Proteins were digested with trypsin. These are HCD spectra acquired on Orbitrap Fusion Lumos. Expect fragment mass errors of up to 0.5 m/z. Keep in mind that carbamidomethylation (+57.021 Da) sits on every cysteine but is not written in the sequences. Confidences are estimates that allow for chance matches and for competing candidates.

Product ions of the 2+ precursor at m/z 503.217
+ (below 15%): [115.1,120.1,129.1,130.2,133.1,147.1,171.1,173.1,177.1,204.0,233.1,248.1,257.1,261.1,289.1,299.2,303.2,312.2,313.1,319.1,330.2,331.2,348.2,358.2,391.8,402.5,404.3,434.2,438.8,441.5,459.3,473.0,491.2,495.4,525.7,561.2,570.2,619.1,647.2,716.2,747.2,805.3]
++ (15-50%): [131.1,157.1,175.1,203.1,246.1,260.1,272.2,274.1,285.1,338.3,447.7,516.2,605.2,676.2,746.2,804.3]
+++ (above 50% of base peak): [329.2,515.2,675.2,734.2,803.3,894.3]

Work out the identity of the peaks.
y1+ +R = 175.1, y2+ +P = 272.2, y3+ +G = 329.2, y4+ +W = 515.2, y5+ +C = 675.2, y5++ = 338.3, y6+ +A = 746.2, y7+ +G = 803.3, y7++ = 402.5, b2+ +SD = 203.1, b3+ +G = 260.1, b4+ +A = 331.2, b5+ +C = 491.2, b7+ +WG = 734.2, y1-H2O+ = 157.1, y3-NH3+ = 312.2, b4-H2O+ = 313.1, b7-H2O+ = 716.2, y4+ iso1 = 516.2, y5+ iso1 = 676.2, y6+ iso1 = 747.2, y7+ iso1 = 804.3

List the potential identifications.
SDGACWGPR
Probability correct: 99%

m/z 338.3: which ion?
Peak m/z 338.3 -> y5++: the last 5 residues (CWGPR), charge 2+.

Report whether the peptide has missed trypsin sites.
None present.